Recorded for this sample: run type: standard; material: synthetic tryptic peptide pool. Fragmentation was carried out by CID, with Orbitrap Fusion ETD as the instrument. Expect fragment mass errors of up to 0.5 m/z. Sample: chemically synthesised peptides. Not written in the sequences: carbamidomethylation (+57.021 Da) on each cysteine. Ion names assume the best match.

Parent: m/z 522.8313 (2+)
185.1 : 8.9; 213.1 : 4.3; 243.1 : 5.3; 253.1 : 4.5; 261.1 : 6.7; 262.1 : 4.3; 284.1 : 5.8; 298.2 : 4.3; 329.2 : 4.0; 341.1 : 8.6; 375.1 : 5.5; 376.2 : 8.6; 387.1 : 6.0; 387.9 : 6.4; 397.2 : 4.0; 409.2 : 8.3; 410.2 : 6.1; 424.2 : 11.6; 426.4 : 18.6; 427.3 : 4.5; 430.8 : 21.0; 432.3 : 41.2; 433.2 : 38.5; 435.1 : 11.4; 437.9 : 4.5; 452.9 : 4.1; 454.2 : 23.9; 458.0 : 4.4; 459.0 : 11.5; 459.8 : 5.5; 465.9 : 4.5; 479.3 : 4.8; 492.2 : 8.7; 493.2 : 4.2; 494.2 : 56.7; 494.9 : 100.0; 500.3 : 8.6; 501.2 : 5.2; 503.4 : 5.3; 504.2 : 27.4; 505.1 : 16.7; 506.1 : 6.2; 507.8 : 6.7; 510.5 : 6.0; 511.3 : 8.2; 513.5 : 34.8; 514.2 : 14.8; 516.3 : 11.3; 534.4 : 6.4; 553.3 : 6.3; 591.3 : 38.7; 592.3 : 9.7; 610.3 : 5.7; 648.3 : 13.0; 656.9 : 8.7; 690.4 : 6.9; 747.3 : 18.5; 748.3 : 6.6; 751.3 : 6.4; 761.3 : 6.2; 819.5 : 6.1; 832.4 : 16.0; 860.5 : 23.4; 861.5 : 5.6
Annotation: 435.1 y3 | 534.4 y4 | 591.3 y5 | 690.4 y6 | 747.3 y7 | 860.5 y8 | 430.8 y8^2 | 185.1 b2 | 298.2 b3 | 454.2 b5 | 511.3 b6 | 610.3 b7 | 516.3 y4-H2O | 513.5 prec-H2O^2 | 748.3 y7 13C | 861.5 y8 13C
Hits: {"IALGVGVFLR": "almost certain, 99%"}
Modified residues: none
Elemental formula: C50H85N13O11
Calculated monoisotopic mass: 1043.6492 Da
Explained intensity: 29%
Backbone bonds with an ion: 6 of 9
Observed mass: 1043.648 Da